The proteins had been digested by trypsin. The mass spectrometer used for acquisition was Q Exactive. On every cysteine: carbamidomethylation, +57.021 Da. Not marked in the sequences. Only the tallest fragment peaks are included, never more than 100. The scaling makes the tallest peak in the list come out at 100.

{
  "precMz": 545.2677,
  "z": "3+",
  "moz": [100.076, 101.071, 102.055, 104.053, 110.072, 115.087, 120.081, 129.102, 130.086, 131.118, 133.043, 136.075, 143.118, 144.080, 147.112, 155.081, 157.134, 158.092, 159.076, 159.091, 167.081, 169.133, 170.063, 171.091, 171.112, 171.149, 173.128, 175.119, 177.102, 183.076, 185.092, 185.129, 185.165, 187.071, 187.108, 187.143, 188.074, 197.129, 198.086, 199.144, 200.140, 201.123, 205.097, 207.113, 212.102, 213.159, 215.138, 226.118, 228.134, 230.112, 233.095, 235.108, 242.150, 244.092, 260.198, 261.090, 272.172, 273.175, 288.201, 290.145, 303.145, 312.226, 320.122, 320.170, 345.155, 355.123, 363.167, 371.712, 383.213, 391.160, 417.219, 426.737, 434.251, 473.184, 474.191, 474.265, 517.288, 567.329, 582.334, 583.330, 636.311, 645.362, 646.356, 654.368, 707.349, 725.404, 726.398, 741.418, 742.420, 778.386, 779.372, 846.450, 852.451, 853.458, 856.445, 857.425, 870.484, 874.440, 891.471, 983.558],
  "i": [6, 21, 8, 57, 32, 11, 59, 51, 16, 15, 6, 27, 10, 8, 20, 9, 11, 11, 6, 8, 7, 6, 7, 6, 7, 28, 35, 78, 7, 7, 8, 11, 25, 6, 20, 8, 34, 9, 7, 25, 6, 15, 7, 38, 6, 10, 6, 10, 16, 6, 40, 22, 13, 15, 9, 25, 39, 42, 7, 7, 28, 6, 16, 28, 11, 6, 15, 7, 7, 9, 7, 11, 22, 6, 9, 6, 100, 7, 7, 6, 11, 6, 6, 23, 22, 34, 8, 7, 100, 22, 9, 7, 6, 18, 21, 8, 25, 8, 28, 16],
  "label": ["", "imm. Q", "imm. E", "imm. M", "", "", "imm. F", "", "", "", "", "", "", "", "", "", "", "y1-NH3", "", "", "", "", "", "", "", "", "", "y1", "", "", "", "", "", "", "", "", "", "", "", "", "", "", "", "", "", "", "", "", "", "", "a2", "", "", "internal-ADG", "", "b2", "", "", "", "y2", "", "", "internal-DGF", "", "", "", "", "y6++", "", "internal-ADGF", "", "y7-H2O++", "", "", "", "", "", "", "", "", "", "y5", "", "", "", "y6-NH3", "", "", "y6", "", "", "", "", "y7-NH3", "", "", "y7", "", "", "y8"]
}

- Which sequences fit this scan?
  MEADGFIQPVKQDR - fairly high

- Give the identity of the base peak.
  m/z 742.420 is identified as y6, representing the last 6 residues (PVKQDR), charge 1+.

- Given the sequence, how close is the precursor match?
  By calculation the m/z is 545.2716, which means an error of -7.2 ppm.

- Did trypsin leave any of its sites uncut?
  The sequence shows 1: after K11.

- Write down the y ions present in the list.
  y1, y2, y5, y6, y7 and y8.